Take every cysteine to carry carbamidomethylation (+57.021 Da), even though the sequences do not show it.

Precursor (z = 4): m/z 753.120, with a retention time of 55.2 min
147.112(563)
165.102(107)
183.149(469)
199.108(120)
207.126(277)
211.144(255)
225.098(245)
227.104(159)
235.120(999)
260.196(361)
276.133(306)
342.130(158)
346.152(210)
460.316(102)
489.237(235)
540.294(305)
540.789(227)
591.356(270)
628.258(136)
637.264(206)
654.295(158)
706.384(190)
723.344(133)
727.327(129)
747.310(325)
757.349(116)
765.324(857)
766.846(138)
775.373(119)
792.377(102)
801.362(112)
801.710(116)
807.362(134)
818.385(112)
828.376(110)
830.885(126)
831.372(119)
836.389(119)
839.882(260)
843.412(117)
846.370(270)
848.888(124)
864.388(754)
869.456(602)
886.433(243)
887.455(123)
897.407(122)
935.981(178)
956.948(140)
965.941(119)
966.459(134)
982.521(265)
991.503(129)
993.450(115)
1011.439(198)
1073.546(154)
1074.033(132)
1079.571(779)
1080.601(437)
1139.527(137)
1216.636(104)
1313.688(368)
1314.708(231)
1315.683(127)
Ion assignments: 147.11 = y1 +K | 260.20 = y2 +L | 460.32 = y4 +SL | 591.36 = y5 +M | 706.38 = y6 +D | 869.46 = y7 +Y | 982.52 = y8 +L | 1079.57 = y9 +P | 540.29 = y9 2+ | 1216.64 = y10 +H | 1313.69 = y11 +P | 886.43 = y15 2+ | 935.98 = y16 2+ +V | 1073.55 = y18 2+ +FQ | 235.12 = b2 +HP | 637.26 = b6 | 765.32 = b7 +Q | 864.39 = b8 +V | 1011.44 = b9 +F | 1139.53 = b10 +Q | 848.89 = b15 2+ | 897.41 = b16 2+ +P | 965.94 = b17 2+ +H | 991.50 = y17-NH3 2+ | 346.15 = b3-H2O | 747.31 = b7-H2O | 846.37 = b8-H2O | 993.45 = b9-H2O | 654.30 = b12-H2O 2+ | 766.85 = b14-NH3 2+ | 839.88 = b15-H2O 2+ | 956.95 = b17-H2O 2+ | 207.13 = a2 | 836.39 = a8 | 183.15 = int. PL-CO | 199.11 = int. PE-CO | 211.14 = int. PL | 225.10 = int. SH | 227.10 = int. PE | 276.13 = int. FQ | 342.13 = int. PED | 489.24 = int. PLYD | 628.26 = int. PEDTGQ | 723.34 = int. PHPLYD
Possible sequences:
#1 HPEDTGQVFQVSHSFPHPLYDMSLLK (near certain)
Mods: none | Elemental formula: C137H201N35O40S | Calculated mass: 3008.4491 Da | Share of listed intensity explained: 81% | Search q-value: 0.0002 | From protein: Prostate-specific antigen (KLK3, P07288) | Species: Homo sapiens | Order taken from the database: H1-P2, E3-G6, S12-F15, S23-L24

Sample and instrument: Biological source: Homo sapiens. Sample conditions: material: seminal plasma; clinical group: healthy normozoospermic fertile. The protease here was trypsin. The instrument was Q Exactive HF.